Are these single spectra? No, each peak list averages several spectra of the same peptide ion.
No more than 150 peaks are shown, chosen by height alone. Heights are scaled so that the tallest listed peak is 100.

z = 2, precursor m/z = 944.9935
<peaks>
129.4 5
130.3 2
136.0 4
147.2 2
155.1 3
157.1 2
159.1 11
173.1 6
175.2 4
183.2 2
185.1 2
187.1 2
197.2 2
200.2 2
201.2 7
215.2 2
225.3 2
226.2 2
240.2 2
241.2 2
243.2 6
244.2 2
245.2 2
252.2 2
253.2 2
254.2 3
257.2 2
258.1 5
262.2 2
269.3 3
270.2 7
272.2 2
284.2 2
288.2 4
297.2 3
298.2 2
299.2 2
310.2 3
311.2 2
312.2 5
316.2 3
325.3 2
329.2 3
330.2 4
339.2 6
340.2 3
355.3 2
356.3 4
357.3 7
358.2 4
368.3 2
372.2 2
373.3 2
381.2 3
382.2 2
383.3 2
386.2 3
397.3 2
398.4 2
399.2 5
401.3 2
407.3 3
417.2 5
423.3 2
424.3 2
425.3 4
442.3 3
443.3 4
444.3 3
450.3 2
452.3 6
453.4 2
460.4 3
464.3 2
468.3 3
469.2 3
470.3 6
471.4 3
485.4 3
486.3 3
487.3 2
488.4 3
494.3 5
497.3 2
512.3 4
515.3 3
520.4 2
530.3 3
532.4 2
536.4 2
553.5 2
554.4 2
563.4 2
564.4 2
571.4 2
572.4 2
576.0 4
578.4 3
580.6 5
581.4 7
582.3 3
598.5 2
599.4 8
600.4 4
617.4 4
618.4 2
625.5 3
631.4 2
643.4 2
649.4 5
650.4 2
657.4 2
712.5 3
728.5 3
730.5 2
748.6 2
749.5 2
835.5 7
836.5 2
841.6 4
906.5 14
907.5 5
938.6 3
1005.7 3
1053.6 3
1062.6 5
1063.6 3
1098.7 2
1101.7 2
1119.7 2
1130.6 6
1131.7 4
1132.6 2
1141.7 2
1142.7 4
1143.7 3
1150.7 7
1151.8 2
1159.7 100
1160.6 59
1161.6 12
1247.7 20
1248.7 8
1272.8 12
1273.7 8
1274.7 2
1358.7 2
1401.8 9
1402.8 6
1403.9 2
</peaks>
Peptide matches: {"SLSSLELPGVASVANAMSR": "confident, 99%"}
Modified residues: none; Chemical formula: C79H137N23O28S; Intensity explained: 47%; Residues the ladder does not order: S1-L2, S4-L5, A16-S18
What each peak is: 173.1 is a2; 175.2 is y1; 183.2 is b2-H2O; 201.2 is b2; 270.2 is b3-H2O; 288.2 is b3; 357.3 is b4-H2O; 460.4 is a5; 464.3 is y4; 470.3 is b5-H2O; 488.4 is b5; 578.4 is y5; 599.4 is b6-H2O; 600.4 is b6-H2O iso1; 617.4 is b6; 618.4 is b6 iso1; 649.4 is y6; 650.4 is y6 iso1; 712.5 is b7-H2O; 748.6 is y7; 835.5 is y8; 836.5 is y8 iso1; 906.5 is y9; 907.5 is y9 iso1; 1005.7 is y10; 1062.6 is y11; 1063.6 is y11 iso1; 1142.7 is y12-NH3; 1143.7 is y12-NH3 iso1; 1159.7 is y12; 1160.6 is y12 iso1; 1272.8 is y13; 1273.7 is y13 iso1; 1401.8 is y14; 1402.8 is y14 iso1

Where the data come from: Sample from Zea mays. Note that fragmentation was by HCD. The fragment scans are low resolution (about ±0.5 m/z).